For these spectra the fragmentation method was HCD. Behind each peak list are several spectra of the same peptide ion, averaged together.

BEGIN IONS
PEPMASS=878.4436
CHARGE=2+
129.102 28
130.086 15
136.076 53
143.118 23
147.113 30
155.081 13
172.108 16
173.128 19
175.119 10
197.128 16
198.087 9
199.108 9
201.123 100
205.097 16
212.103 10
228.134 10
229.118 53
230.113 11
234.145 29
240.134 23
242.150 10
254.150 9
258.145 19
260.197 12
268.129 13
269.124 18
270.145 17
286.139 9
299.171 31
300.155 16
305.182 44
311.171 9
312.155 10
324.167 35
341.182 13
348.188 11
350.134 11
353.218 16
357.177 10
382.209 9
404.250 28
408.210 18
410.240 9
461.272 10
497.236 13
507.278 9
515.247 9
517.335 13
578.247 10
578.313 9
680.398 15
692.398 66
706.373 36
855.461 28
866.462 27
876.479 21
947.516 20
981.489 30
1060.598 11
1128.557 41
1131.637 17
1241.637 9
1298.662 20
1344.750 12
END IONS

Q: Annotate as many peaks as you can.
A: 147.113 y1; 234.145 y2; 305.182 y3; 404.250 y4; 517.335 y5; 680.398 y6; 866.462 y8; 981.489 y9; 1128.557 y10; 1241.637 y11; 1298.662 y12; 229.118 b2; 300.155 b3; 357.177 b4; 515.247 b6; 129.102 y1-H2O; 130.086 y1-NH3; 497.236 b6-H2O; 201.123 a2; 212.103 internal-AGT-H2O; 230.113 internal-AGT; 240.134 internal-VAS-H2O; 242.150 internal-IAG; 258.145 internal-VAS; 350.134 internal-GEY; 136.076 immonium Y

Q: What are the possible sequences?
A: DIAGTGLFDGEYLVASK (confidence 0.99)

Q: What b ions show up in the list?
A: b2, b3, b4 and b6.

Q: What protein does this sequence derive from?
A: Uncharacterized lipoprotein GfcD (gfcD, P75882), residues 132 to 148.

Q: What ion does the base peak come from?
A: m/z 201.123: a2, the first 2 residues (DI), charge 1+, minus CO.

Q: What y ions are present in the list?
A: y1, y2, y3, y4, y5, y6, y8, y9, y10, y11 and y12.